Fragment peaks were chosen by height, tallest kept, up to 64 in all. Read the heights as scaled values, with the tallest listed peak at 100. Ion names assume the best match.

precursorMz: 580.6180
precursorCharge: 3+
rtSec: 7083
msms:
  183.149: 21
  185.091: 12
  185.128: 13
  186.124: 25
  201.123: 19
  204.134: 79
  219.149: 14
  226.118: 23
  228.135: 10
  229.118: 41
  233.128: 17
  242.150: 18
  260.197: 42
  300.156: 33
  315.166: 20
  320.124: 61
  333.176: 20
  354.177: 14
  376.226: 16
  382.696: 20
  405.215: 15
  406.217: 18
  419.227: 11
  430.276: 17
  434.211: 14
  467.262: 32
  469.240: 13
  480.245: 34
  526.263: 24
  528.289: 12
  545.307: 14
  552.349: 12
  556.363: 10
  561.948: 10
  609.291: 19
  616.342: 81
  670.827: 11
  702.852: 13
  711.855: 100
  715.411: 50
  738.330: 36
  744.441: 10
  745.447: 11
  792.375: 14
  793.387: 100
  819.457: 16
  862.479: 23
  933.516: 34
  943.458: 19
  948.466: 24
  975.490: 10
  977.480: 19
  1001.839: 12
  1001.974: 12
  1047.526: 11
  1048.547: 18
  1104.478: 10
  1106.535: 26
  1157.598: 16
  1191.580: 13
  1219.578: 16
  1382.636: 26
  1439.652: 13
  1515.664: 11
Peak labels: 711.855 (y12^2) | 793.387 (y13^2) | 204.134 (y2) | 738.330 (y6) | 480.245 (y4) | 186.124 (y2-18) | 948.466 (y8) | 315.166 (y3-18) | 333.176 (y3) | 609.291 (y5) | 792.375 (b7) | 702.852 (y12-18^2)
Proposed peptide: GPYGNRFPIEEFEGK 0.99
Modified residues: none | Formula: C80H114N20O24 | Calculated mass: 1738.8315 Da | Matched intensity: 32% | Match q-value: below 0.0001 | Protein match: Hydrogenase/sulfur reductase, gamma subunit (hydG-2, Q8KD07) | Residues whose order the peaks leave open: G1-P2, G4-F7, P8-I9, G14-K15

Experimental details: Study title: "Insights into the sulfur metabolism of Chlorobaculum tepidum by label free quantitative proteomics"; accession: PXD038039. Sample from Chlorobaculum tepidum TLS. Conditions of this sample: material: whole cell lysate; time: 40 hours post incubation. Protease: trypsin. The fragmentation method was HCD.